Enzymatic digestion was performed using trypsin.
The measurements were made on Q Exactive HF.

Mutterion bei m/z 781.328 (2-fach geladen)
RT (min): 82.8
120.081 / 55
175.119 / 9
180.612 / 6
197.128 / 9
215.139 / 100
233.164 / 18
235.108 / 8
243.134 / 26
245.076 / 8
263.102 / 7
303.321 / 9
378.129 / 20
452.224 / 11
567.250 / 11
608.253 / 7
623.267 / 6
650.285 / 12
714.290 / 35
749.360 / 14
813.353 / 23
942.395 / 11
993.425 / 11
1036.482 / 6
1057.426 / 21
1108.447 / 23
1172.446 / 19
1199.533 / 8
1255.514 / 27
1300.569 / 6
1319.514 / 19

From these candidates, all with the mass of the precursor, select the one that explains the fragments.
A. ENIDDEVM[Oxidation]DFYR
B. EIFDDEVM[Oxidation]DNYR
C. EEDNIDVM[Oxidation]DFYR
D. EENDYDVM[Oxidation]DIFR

B
b and y ions that find a matching peak: 1 for A, 10 for B, 1 for C and 1 for D.

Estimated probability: 0.99
Explained peaks:
120.081: imm F
175.119: y(1)
215.139: a(2)
235.108: int. FD-CO
243.134: b(2)
245.076: int. DE
263.102: int. FD
378.129: int. FDD
452.224: y(3)
567.250: y(4)
650.285: y(5)-CH4SO
714.290: y(5)
749.360: y(6)-CH4SO
813.353: y(6)
942.395: y(7)
993.425: y(8)-CH4SO
1057.426: y(8)
1108.447: y(9)-CH4SO
1172.446: y(9)
1255.514: y(10)-CH4SO
1319.514: y(10)